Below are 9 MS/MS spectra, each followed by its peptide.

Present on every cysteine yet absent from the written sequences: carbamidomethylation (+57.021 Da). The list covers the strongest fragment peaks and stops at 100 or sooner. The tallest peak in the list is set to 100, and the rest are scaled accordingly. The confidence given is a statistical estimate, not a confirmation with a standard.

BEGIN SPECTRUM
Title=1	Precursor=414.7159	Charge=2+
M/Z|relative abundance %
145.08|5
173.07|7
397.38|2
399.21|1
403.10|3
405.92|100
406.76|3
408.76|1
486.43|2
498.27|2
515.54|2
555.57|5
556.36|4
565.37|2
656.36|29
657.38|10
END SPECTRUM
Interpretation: TATNFFK
Confidence in the match: 90%
Modifications: none
Elemental formula: C39H57N9O11
Theoretical neutral mass: 827.4178 Da
Backbone bonds with an ion: 1 of 6
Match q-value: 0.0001
Peaks accounted for: 656.36 (y5); 173.07 (b2); 145.08 (a2); 405.92 (precursor-H2O++); 657.38 (y5 iso1)

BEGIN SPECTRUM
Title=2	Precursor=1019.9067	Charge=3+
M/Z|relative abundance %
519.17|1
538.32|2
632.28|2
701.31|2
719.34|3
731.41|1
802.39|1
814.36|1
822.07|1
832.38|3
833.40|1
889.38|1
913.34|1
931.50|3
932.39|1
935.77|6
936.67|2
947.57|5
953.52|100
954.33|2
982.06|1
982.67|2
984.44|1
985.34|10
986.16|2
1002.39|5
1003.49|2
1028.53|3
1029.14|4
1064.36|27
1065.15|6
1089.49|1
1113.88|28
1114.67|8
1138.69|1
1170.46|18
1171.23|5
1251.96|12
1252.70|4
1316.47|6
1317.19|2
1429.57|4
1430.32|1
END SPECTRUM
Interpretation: LSPEEYIVASVNLYLDILNLFLHLLR
Confidence in the match: 90%
Modifications: none
Elemental formula: C145H229N33O39
Theoretical neutral mass: 3056.6950 Da
Backbone bonds with an ion: 8 of 25
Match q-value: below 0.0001
Peaks accounted for: 935.77 (y15++); 985.34 (y16++); 1028.53 (y17++); 1064.36 (y18++); 1113.88 (y19++); 1170.46 (y20++); 1316.47 (y22++); 1429.57 (y24++); 953.52 (y24+++); 719.34 (b6); 832.38 (b7); 931.50 (b8); 1002.39 (b9); 1251.96 (y21++ or b22-H2O++); 833.40 (b7 iso1); 932.39 (b8 iso1); 1003.49 (b9 iso1)

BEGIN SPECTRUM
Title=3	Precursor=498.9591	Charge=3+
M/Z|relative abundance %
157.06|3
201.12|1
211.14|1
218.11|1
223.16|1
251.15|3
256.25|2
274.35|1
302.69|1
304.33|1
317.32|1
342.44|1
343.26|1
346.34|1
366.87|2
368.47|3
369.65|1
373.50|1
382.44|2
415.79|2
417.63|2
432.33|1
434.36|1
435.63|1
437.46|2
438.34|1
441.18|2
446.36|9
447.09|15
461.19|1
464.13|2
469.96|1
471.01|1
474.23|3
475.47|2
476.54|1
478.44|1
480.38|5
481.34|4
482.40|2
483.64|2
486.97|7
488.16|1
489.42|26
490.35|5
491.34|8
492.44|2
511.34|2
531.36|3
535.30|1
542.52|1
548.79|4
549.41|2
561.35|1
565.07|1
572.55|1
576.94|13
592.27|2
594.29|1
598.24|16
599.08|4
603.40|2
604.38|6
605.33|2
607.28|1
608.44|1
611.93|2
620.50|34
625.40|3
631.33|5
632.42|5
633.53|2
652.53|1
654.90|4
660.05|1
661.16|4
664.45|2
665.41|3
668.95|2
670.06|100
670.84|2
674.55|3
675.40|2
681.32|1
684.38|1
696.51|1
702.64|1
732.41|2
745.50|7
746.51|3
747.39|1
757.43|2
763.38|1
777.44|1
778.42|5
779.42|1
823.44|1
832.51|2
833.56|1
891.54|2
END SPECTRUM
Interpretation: GVVSGHILQIGSISK
Confidence in the match: 99%
Modifications: none
Elemental formula: C66H115N19O20
Theoretical neutral mass: 1493.8566 Da
Backbone bonds with an ion: 8 of 14
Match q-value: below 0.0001
Peaks accounted for: 491.34 (y5); 604.38 (y6); 732.41 (y7); 576.94 (y11++); 620.50 (y12++); 670.06 (y13++); 447.09 (y13+++); 157.06 (b2); 256.25 (b3); 891.54 (b9); 446.36 (b9++); 531.36 (b11++); 631.33 (b13++); 492.44 (y5 iso1); 605.33 (y6 iso1)

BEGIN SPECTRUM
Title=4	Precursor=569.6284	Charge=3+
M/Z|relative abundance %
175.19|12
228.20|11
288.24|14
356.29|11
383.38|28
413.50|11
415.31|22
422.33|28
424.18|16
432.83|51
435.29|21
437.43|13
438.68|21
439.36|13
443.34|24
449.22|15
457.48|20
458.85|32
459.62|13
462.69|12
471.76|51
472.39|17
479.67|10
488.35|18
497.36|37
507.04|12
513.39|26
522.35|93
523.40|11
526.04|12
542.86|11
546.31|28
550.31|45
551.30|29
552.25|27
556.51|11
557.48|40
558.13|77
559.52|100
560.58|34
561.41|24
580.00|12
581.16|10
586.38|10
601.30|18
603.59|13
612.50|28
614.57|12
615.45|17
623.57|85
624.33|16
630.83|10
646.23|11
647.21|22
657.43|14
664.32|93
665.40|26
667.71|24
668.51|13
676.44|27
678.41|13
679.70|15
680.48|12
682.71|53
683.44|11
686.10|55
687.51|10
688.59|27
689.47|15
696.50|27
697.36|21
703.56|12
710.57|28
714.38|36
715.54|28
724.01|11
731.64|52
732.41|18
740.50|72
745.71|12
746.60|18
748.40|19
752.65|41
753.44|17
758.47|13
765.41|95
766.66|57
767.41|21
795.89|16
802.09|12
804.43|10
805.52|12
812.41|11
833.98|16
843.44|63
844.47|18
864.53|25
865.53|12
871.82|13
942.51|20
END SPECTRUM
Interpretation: NLQTSGIEVTNDFIR
Confidence in the match: 99%
Modifications: none
Elemental formula: C73H119N21O26
Theoretical neutral mass: 1705.8635 Da
Backbone bonds with an ion: 11 of 14
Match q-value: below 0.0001
Peaks accounted for: 175.19 (y1); 288.24 (y2); 435.29 (y3); 550.31 (y4); 664.32 (y5); 765.41 (y6); 864.53 (y7); 432.83 (y7++); 497.36 (y8++); 676.44 (y12++); 740.50 (y13++); 228.20 (b2); 356.29 (b3); 601.30 (b6); 714.38 (b7); 843.44 (b8); 422.33 (b8++); 942.51 (b9); 471.76 (b9++); 522.35 (b10++); 710.57 (b13++); 748.40 (y6-NH3); 665.40 (y5 iso1); 844.47 (b8 iso1); 865.53 (y7 iso1)

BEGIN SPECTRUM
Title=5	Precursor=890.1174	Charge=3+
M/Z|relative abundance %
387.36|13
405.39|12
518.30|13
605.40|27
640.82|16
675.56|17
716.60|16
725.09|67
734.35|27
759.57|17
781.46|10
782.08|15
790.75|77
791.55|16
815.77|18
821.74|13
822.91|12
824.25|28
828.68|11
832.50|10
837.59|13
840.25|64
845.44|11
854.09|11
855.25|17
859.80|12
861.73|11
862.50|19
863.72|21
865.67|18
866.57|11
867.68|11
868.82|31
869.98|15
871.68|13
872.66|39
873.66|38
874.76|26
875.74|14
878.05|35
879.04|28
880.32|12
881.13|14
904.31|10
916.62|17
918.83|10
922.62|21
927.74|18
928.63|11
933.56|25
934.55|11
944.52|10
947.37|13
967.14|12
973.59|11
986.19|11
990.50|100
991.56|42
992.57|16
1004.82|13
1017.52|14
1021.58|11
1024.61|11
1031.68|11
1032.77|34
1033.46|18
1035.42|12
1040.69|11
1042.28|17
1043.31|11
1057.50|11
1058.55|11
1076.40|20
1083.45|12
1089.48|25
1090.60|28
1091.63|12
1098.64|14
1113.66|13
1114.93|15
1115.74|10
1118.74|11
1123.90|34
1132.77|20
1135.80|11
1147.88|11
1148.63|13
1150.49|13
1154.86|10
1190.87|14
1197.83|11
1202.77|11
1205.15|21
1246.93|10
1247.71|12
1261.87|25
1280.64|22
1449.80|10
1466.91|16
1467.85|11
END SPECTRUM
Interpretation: QDFLNTLDSFVSVLVGAQESLEEK
Confidence in the match: 99%
Modifications: none
Elemental formula: C118H186N28O42
Theoretical neutral mass: 2667.3279 Da
Backbone bonds with an ion: 12 of 23
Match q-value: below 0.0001
Peaks accounted for: 518.30 (y4); 605.40 (y5); 734.35 (y6); 862.50 (y7); 933.56 (y8); 990.50 (y9); 1089.48 (y10); 1202.77 (y11); 861.73 (y16++); 832.50 (b7); 947.37 (b8); 1280.64 (b11); 790.75 (b14++); 840.25 (b15++); 868.82 (b16++); 1032.77 (b19++); 1132.77 (b21++); 845.44 (y7-NH3); 725.09 (b13-H2O++); 1123.90 (b21-H2O++); 1261.87 (b23++ or y23-H2O++); 934.55 (y8 iso1); 991.56 (y9 iso1)

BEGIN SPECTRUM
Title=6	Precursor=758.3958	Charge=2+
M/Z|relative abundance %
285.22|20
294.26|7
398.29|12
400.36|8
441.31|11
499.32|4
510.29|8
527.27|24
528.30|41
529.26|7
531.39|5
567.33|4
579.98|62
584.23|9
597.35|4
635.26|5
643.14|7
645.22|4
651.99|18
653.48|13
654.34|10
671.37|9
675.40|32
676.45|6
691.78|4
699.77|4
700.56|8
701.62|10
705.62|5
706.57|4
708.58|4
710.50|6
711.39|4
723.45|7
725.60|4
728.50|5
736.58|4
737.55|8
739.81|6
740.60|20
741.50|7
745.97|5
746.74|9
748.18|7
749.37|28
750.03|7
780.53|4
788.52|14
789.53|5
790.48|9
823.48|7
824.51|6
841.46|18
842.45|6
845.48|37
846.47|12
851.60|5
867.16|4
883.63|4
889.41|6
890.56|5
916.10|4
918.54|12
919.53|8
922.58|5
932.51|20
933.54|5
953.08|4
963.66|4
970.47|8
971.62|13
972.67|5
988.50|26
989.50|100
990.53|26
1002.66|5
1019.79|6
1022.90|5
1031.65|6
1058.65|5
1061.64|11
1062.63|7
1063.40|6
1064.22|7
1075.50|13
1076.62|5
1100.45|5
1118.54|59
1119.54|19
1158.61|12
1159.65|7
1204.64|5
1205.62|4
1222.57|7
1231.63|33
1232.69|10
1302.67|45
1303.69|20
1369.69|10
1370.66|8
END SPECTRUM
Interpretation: NVALEGSGLFSFFK
Confidence in the match: 99%
Modifications: none
Elemental formula: C72H106N16O20
Theoretical neutral mass: 1514.7769 Da
Backbone bonds with an ion: 13 of 13
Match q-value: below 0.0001
Peaks accounted for: 294.26 (y2); 441.31 (y3); 528.30 (y4); 675.40 (y5); 788.52 (y6); 845.48 (y7); 932.51 (y8); 989.50 (y9); 1118.54 (y10); 1231.63 (y11); 1302.67 (y12); 651.99 (y12++); 701.62 (y13++); 285.22 (b3); 398.29 (b4); 527.27 (b5); 584.23 (b6); 671.37 (b7); 728.50 (b8); 841.46 (b9); 988.50 (b10); 1075.50 (b11); 1222.57 (b12); 1369.69 (b13); 567.33 (b6-NH3); 823.48 (b9-H2O); 970.47 (b10-H2O); 1204.64 (b12-H2O); 499.32 (a5); 510.29 (b5-NH3 or y4-H2O); 749.37 (precursor-H2O++); 529.26 (y4 iso1); 676.45 (y5 iso1); 789.53 (y6 iso1); 842.45 (b9 iso1); 846.47 (y7 iso1); 933.54 (y8 iso1); 990.53 (y9 iso1); 1076.62 (b11 iso1); 1119.54 (y10 iso1); 1232.69 (y11 iso1); 1303.69 (y12 iso1); 1370.66 (b13 iso1)

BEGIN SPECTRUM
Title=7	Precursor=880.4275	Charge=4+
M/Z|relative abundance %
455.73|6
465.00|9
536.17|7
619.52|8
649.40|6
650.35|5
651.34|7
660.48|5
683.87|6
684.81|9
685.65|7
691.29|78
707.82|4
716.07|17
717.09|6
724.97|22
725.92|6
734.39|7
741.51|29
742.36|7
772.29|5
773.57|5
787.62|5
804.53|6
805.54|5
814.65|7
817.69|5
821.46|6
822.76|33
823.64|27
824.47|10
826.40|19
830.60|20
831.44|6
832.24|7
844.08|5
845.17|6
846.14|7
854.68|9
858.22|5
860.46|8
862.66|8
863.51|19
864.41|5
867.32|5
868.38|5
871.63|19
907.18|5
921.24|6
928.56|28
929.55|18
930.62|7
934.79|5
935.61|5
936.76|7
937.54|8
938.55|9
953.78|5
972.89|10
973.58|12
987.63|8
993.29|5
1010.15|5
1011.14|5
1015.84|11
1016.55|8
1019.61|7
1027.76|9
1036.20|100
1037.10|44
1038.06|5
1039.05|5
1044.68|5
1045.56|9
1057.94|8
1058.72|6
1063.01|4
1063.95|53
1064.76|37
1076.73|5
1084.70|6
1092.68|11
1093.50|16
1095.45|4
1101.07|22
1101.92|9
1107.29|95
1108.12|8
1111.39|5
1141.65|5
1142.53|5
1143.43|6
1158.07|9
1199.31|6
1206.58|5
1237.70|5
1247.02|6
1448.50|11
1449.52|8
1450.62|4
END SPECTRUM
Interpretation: SLEGSENSKGTDNEPTDLYDEPLVPVSSKPSVK
Confidence in the match: 99%
Modifications: none
Elemental formula: C150H240N38O59
Theoretical neutral mass: 3517.6948 Da
Backbone bonds with an ion: 12 of 32
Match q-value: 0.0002
Peaks accounted for: 928.56 (y9); 465.00 (y9++); 1027.76 (y10); 741.51 (y14++); 822.76 (y15++); 987.63 (y18++); 1036.20 (y19++); 691.29 (y19+++); 1158.07 (y21++); 972.89 (y27+++); 1015.84 (y28+++); 1063.95 (y30+++); 1107.29 (y31+++); 1448.50 (b14); 724.97 (b14++); 1019.61 (b19++); 1141.65 (b21++); 1101.07 (y20++ or y31-H2O+++); 929.55 (y9 iso1); 1449.52 (b14 iso1)

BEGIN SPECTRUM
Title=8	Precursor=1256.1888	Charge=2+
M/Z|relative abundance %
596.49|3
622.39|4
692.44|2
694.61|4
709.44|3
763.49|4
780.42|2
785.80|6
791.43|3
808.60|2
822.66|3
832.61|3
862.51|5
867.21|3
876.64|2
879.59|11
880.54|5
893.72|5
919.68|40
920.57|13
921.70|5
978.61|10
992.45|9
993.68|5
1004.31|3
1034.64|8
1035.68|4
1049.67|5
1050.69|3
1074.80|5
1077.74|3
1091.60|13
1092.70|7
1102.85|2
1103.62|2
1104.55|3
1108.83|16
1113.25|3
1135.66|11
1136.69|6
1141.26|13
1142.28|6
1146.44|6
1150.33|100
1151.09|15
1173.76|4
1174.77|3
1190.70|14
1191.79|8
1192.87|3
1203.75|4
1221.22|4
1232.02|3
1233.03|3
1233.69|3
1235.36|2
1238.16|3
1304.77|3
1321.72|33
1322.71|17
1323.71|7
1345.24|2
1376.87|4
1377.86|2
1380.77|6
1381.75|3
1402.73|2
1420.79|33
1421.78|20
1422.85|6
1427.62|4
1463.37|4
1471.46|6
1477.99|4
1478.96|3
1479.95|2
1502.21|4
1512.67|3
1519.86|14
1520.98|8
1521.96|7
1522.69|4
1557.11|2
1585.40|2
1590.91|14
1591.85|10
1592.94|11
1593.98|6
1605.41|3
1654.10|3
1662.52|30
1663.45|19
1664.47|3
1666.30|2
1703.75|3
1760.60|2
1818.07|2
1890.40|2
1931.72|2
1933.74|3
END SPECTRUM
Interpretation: IVPGDVLNLAVVADTDPSLALQYK
Confidence in the match: 99%
Modifications: none
Elemental formula: C114H187N27O36
Theoretical neutral mass: 2510.3632 Da
Backbone bonds with an ion: 12 of 23
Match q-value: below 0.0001
Peaks accounted for: 622.39 (y5); 822.66 (y7); 919.68 (y8); 1034.64 (y9); 1135.66 (y10); 1321.72 (y12); 1420.79 (y13); 1519.86 (y14); 1590.91 (y15); 1818.07 (y17); 1150.33 (y22++); 694.61 (b7); 808.60 (b8); 992.45 (b10); 1091.60 (b11); 1190.70 (b12); 1376.87 (b14); 1477.99 (b15); 1592.94 (b16); 1233.69 (y11-NH3); 1304.77 (y12-NH3); 1402.73 (y13-H2O); 1141.26 (y22-H2O++); 791.43 (b8-NH3); 1074.80 (b11-NH3); 1173.76 (b12-NH3); 780.42 (a8); 920.57 (y8 iso1); 1035.68 (y9 iso1); 1092.70 (b11 iso1); 1136.69 (y10 iso1); 1174.77 (b12-NH3 iso1); 1191.79 (b12 iso1); 1322.71 (y12 iso1); 1377.86 (b14 iso1); 1421.78 (y13 iso1); 1478.96 (b15 iso1); 1520.98 (y14 iso1); 1591.85 (y15 iso1); 1593.98 (b16 iso1)

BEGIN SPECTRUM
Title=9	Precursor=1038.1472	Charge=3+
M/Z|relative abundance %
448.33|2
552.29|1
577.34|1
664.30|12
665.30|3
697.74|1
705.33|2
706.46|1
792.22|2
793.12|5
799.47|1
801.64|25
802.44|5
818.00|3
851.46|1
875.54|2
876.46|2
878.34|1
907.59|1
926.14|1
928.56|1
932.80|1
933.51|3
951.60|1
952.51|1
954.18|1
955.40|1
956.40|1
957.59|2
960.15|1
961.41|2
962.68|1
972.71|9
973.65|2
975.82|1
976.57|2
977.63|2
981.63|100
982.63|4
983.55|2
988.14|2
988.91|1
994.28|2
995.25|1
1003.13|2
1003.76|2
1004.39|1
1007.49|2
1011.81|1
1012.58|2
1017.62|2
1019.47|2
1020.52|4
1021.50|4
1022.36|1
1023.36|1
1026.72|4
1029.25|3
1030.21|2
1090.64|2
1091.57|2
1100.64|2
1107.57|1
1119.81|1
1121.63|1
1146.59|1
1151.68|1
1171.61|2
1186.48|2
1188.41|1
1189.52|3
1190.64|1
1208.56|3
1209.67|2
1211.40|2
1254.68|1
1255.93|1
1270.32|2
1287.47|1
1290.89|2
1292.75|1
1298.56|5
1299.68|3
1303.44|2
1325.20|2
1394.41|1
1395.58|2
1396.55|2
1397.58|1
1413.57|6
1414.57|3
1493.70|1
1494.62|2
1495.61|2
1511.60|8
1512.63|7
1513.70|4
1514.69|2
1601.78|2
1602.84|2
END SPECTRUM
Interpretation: TMVGNFGNFENNSVPEWVNTGLQECLR
Confidence in the match: 90%
Modifications: only the fixed ones
Elemental formula: C134H202N38O44S2
Theoretical neutral mass: 3111.4179 Da
Backbone bonds with an ion: 3 of 26
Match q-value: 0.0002
Peaks accounted for: 875.54 (y7); 1189.52 (y10); 801.64 (y13++); 1511.60 (b14); 1494.62 (b14-NH3); 1190.64 (y10 iso1); 1495.61 (b14-NH3 iso1); 1512.63 (b14 iso1)

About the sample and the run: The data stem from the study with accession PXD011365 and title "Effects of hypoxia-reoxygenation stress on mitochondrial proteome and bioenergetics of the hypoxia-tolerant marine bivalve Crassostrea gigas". organism=Magallana gigas. The protease used was trypsin. Fragment masses are of low resolution, good to about 0.5 m/z.